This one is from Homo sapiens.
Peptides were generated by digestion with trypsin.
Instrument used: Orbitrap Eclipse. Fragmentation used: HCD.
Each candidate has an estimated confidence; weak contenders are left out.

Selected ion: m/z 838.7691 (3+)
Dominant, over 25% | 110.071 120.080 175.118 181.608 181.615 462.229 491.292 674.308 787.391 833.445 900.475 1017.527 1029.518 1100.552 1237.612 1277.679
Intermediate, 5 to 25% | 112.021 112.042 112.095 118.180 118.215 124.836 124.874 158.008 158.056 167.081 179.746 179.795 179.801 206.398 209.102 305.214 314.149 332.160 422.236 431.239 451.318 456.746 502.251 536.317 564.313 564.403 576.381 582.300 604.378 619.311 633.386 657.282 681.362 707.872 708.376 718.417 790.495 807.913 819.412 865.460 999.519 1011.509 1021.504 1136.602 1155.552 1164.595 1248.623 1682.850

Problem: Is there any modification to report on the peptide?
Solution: Yes, this peptide has a TMTpro tag on the N-terminus.

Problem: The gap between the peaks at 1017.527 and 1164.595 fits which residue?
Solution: The step is 147.068; phenylalanine (F) has residue mass 147.068 and matches it.

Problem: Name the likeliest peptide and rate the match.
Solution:
1) [+304.2071]-WLNDPSFIHAELIPDSAER 0.99

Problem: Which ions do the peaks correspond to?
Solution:
imm(H): 110.071
imm(F): 120.080
y1: 175.118
internal HA: 209.102
tag ion: 305.214
internal PSF-H2O: 314.149
internal PSF: 332.160
y4: 462.229
b1: 491.292
a2: 576.381
internal PSFIH: 582.300
b2: 604.378
y11++: 619.311
y6-NH3: 657.282
y6: 674.308
b9++: 707.872
b9++ 13C: 708.376
b3: 718.417
y7: 787.391
b11++: 807.913
b4: 833.445
y8: 900.475
b6-H2O: 999.519
y9-H2O: 1011.509
b6: 1017.527
y9: 1029.518
y10: 1100.552
a7: 1136.602
b7: 1164.595
y11: 1237.612
b8: 1277.679

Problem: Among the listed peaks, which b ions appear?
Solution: b1, b2, b3, b4, b6, b7, b8, b9 and b11.

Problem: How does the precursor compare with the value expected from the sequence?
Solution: The error is -0.8 ppm, given a calculated m/z of 838.7698.

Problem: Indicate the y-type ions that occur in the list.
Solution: y1, y4, y6, y7, y8, y9, y10 and y11.

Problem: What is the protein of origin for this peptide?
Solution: Semaphorin-3F (SEMA3F, Q13275), residues 252 to 270.